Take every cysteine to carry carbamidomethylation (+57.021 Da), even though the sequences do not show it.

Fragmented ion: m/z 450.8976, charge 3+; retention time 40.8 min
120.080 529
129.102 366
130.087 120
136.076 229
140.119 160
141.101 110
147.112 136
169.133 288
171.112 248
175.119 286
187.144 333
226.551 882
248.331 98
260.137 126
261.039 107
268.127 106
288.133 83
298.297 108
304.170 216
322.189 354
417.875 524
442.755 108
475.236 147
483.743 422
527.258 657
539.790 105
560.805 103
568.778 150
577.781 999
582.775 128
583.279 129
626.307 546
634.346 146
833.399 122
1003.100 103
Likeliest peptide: VPTSPFDREFR
Estimated confidence: secure, 99%
Modifications: none; Molecular formula: C61H91N17O18; Share of listed intensity explained: 54%; Bond coverage: 7 of 10; Observed mass: 1349.671 Da; Order not fixed by the main ion series: P5-D7, R8-E9
Matched peaks: 120.080 imm(F), 169.133 a_2, 175.119 y_1, 304.170 y_4^2, 322.189 y_2, 417.875 y_10^3, 483.743 y_7^2, 527.258 y_8^2, 568.778 y_9-18^2, 577.781 y_9^2, 626.307 y_10^2

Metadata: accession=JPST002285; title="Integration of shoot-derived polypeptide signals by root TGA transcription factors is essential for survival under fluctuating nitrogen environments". The sample under study is from Arabidopsis thaliana. Protease: trypsin. Precursors were fragmented using HCD; instrument: Orbitrap Exploris 480.